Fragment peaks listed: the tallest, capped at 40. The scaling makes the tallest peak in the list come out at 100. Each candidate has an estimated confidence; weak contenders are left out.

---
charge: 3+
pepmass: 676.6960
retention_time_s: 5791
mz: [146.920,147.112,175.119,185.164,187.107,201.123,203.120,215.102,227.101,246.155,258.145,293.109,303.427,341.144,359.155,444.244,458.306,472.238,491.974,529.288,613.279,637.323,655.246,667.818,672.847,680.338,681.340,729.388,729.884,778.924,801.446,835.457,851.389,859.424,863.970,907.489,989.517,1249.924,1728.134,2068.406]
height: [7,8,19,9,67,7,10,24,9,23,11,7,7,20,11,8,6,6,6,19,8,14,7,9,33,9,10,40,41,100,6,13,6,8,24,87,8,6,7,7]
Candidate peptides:
  DVSGIVIATDAGREGELVAR | very strong, 99%
Modified residues: none | Calculated monoisotopic mass: 2027.0647 Da | Mass error: +0.7 ppm | Intensity explained: 78% | Protein: DNA topoisomerase 3 (topB, A0ABM5M4I6) | Residues the ladder does not order: D1-V2, T9-D10, A11-E16, L17-V18
Annotation: 175.119 = y1 +R, 246.155 = y2 +A, 458.306 = y4 +LV, 529.288 = y10 2+, 637.323 = y12 2+ +TD, 672.847 = y13 2+ +A, 729.388 = y14 2+ +I, 778.924 = y15 2+ +V, 835.457 = y16 2+ +I, 863.970 = y17 2+ +G, 907.489 = y18 2+ +S, 215.102 = b2 +DV, 359.155 = b4 +SG, 472.238 = b5 +I, 341.144 = b4-H2O, 187.107 = a2, 444.244 = a5, 258.145 = int. SGI, 729.884 = y14 2+ isotope

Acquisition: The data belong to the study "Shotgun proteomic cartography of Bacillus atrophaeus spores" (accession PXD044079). Taxonomy: Bacillus atrophaeus ATCC 9372. Digestion was done with trypsin. Recorded on Q Exactive HF.